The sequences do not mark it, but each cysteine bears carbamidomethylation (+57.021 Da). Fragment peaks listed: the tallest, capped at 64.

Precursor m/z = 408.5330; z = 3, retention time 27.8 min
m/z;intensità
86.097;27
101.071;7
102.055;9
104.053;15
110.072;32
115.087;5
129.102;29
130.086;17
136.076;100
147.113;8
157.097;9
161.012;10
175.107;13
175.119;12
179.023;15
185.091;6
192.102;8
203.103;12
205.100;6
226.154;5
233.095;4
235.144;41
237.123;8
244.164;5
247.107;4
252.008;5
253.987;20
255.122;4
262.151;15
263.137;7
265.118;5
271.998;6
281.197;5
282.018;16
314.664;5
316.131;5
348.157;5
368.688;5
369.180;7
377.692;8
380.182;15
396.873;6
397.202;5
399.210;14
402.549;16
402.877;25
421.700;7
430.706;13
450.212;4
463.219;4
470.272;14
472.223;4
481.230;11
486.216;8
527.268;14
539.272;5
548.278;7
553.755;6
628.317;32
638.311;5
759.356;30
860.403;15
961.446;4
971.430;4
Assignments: 175.119 y1 | 262.151 y2 | 399.210 y3 | 527.268 y4 | 628.317 y5 | 314.664 y5^2+ | 759.356 y6 | 380.182 y6^2+ | 860.403 y7 | 430.706 y7^2+ | 961.446 y8 | 481.230 y8^2+ | 263.137 b2 | 421.700 y7-H2O^2+ | 472.223 y8-H2O^2+ | 553.755 y9-H2O^2+ | 235.144 a2 | 175.107 internal-TT-CO | 185.091 internal-TT-H2O | 203.103 internal-TT | 205.100 internal-TM-CO | 233.095 internal-TM | 237.123 internal-YT-CO | 247.107 internal-YT-H2O | 265.118 internal-YT | 101.071 Q immonium | 104.053 M immonium | 110.072 H immonium | 136.076 Y immonium
Best match: VYTTMTQHSR
Confidence: secure, 99%
Also possible: nothing close
Modified residues: none
Precursor mass error: +0.6 ppm
Explained intensity: 58%
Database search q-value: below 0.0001
Organism: Homo sapiens
Residues whose order the peaks leave open: V1-Y2

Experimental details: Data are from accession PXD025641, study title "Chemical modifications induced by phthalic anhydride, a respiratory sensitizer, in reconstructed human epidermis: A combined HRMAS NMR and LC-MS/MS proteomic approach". Source species: Homo sapiens. The peptides come from proteins digested with trypsin. Spectrometer: Q Exactive HF.